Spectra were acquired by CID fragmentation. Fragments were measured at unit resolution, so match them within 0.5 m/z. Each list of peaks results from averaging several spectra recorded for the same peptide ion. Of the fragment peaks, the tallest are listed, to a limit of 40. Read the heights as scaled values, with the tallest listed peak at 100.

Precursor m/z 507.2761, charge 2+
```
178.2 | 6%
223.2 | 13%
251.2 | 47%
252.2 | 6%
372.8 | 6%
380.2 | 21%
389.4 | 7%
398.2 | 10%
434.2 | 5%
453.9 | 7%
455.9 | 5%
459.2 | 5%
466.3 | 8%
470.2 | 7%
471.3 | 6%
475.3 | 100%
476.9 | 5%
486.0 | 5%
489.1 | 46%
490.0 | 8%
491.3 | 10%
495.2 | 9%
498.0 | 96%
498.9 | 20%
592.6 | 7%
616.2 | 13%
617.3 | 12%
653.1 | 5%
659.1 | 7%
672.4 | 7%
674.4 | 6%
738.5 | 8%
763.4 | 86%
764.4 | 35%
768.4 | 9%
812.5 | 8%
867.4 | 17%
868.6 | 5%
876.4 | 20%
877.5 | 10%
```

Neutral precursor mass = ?
Taking the proton mass 1.00728 off the m/z and then multiplying by 2 gives 1012.538 Da.

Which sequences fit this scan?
{"HLM(ox)QVIEK": "99%"}

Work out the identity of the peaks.
- y3, 389.4
- y5, 616.2
- y6, 763.4
- y7, 876.4
- b2, 251.2
- b3, 398.2
- b6, 738.5
- b7, 867.4
- y4-H2O, 470.2
- b3-H2O, 380.2
- a2, 223.2
- prec-H2O++, 498.0
- y6 iso1, 764.4
- b7 iso1, 868.6
- y7 iso1, 877.5

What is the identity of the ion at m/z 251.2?
What appears at m/z 251.2 is b2, namely the first 2 residues (HL), charge 1+.

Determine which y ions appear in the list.
y3, y5, y6 and y7.

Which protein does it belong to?
tRNA-dihydrouridine(20a/20b) synthase [NAD(P)+] (dus4, O74553), residues 161 to 168.